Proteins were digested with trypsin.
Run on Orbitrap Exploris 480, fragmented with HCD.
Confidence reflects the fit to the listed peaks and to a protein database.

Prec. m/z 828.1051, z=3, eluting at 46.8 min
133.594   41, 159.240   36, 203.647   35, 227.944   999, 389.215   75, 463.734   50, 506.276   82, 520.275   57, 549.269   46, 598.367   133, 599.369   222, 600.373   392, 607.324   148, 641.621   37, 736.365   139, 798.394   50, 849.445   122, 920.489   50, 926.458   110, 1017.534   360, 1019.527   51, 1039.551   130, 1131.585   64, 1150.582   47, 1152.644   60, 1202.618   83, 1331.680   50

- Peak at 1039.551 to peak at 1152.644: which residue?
  The residue mass of leucine or isoleucine (L/I) is 113.084, which matches the gap of 113.093.

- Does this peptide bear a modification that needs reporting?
  Nope.

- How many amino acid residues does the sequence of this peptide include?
  It has 24 residues.

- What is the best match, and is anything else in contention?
  PGKGTLEDQIIQANPALEAFGNAK
Match probability: 99%

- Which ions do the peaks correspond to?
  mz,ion
389.215,y4+
607.324,y6+
736.365,y7+
849.445,y8+
920.489,y9+
1017.534,y10+
1131.585,y11+
1202.618,y12+
798.394,b8+
926.458,b9+
463.734,b9++
1039.551,b10+
520.275,b10++
1152.644,b11+

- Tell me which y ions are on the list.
  y4, y6, y7, y8, y9, y10, y11 and y12.

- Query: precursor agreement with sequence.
  Against the calculated m/z of 828.1027, the error is +2.9 ppm.

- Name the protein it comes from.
  Myosin-7 (Myh7, Q91Z83, Mus musculus), residues 211 to 234 (not unique: other genes encoding it, 1).